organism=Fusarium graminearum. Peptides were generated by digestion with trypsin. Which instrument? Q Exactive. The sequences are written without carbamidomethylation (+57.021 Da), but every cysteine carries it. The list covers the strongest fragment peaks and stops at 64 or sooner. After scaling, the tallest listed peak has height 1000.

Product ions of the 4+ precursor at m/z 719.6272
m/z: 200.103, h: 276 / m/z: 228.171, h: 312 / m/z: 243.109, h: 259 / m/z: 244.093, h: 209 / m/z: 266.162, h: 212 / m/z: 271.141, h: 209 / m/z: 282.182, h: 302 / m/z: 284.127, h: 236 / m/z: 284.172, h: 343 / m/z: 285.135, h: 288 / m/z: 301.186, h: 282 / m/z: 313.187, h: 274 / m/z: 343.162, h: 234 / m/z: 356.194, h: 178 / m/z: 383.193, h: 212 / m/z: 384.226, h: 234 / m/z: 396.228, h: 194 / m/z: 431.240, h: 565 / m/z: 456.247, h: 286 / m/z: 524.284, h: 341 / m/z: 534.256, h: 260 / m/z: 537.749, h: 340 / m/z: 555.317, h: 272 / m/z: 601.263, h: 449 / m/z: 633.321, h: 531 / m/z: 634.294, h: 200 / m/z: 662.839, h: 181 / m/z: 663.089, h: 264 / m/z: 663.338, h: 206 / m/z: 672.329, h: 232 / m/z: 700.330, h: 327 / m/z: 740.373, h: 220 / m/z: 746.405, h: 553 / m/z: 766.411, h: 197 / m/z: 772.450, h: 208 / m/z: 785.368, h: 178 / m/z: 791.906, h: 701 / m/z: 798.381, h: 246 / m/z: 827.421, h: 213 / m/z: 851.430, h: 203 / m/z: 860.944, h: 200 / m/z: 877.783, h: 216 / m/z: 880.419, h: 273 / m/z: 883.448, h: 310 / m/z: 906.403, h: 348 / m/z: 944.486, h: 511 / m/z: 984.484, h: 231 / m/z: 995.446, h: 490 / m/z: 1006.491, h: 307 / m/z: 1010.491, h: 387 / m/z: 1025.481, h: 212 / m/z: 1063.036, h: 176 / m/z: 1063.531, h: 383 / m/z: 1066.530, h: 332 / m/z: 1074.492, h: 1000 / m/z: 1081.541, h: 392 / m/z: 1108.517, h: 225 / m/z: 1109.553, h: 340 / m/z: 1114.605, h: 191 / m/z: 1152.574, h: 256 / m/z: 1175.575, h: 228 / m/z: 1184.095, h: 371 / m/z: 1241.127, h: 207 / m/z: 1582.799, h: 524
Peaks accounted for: 791.91 is y13(2+) | 431.24 is y3 | 1582.80 is y13 | 944.49 is y8 | 1081.54 is y9 | 1063.53 is y9-18 | 1184.10 is y19(2+) | 284.17 is y2 | 524.28 is internal PAINQ | 228.17 is b2 | 883.45 is y22(3+) | 1006.49 is y16(2+) | 282.18 is internal PAI | 663.09 is y22(4+) M+1 | 534.26 is internal QIEY | 1175.58 is y19-17(2+) | 827.42 is y20(3+) | 266.16 is y2-18 | 663.34 is y22(4+) M+2 | 851.43 is y14-18(2+) | 396.23 is internal PAIN | 662.84 is y22(4+) | 356.19 is internal INQ | 1063.04 is y17(2+)
Sequences that fit:
1. VKPAINQIEYHPYLQHGDLLDFHK, 90%
Modifications: none
Theoretical neutral mass: 2874.4817 Da
Error: -0.7 ppm
Cleavages seen: 10 of 23
Source protein: NADP-dependent oxidoreductase domain-containing protein (FUG_LOCUS356229, A0A4E9E2L3)
Species: Gibberella zeae
Observed mass: 2874.480 Da
Stretches of unproven order: V1-K2, P3-A4, N6-Q7, E9-H11, P12-Q15, G17-D21, H23-K24